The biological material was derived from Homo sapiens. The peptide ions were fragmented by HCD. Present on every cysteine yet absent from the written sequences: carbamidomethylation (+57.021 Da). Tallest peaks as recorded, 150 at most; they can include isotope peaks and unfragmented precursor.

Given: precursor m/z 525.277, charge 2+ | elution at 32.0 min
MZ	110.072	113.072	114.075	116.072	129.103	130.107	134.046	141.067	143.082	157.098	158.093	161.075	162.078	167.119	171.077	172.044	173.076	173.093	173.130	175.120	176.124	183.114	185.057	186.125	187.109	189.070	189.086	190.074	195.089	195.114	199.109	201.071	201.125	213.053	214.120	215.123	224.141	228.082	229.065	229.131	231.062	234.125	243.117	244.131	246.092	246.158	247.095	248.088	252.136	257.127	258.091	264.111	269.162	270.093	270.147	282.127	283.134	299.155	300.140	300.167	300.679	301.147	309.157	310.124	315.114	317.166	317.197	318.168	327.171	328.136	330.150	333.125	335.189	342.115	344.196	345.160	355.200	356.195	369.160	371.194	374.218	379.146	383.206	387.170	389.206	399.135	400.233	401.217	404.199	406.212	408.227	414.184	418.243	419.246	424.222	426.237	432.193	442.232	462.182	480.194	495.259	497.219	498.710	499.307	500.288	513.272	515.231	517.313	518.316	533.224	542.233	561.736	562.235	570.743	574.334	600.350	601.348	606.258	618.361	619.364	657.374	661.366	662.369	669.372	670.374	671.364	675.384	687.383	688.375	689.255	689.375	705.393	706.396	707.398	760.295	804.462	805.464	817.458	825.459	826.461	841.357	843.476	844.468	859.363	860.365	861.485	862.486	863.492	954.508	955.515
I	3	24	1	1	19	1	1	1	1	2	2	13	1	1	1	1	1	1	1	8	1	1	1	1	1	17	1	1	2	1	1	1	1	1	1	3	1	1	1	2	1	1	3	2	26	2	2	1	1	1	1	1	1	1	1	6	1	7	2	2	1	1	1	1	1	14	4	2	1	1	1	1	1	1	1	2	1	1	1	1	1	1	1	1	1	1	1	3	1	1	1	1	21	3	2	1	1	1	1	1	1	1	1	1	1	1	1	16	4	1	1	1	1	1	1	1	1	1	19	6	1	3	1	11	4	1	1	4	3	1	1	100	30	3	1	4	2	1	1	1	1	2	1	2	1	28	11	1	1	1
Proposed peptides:
1) GMGVSTVTAAR (very high)
Theoretical neutral mass: 1048.5335 Da
Explained intensity: 74%
Observed mass: 1048.539 Da
Order not fixed by the main ion series: G1-M2
Peak identities:
129.103  int(GV-CO)
130.107  int(GV-CO) isotope
143.082  int(AA)
157.098  int(GV)
158.093  y1-NH3
161.075  a2
162.078  a2 isotope
171.077  int(ST-H2O)
173.093  int(TA)
173.130  int(TV-CO)
175.120  y1
176.124  y1 isotope
183.114  int(TV-H2O)
187.109  int(VS)
189.070  b2
189.086  int(ST)
190.074  b2 isotope
201.125  int(TV)
228.082  b3-H2O
229.131  y2-NH3
244.131  int(GVS)
246.092  b3
246.158  y2
247.095  b3 isotope
300.167  y3-NH3
300.679  y6-H2O++
317.166  a4
317.197  y3
318.168  a4 isotope
344.196  y7-H2O++
345.160  b4
389.206  int(STVT)
400.233  y4-H2O
401.217  y4-NH3
404.199  a5
414.184  b5-H2O
418.243  y4
419.246  y4 isotope
432.193  b5
499.307  y5-H2O
500.288  y5-NH3
515.231  b6-H2O
517.313  y5
518.316  y5 isotope
600.350  y6-H2O
618.361  y6
619.364  y6 isotope
687.383  y7-H2O
705.393  y7
706.396  y7 isotope
707.398  y7 2nd isotope
804.462  y8
805.464  y8 isotope
843.476  y9-H2O
861.485  y9
862.486  y9 isotope
863.492  y9 2nd isotope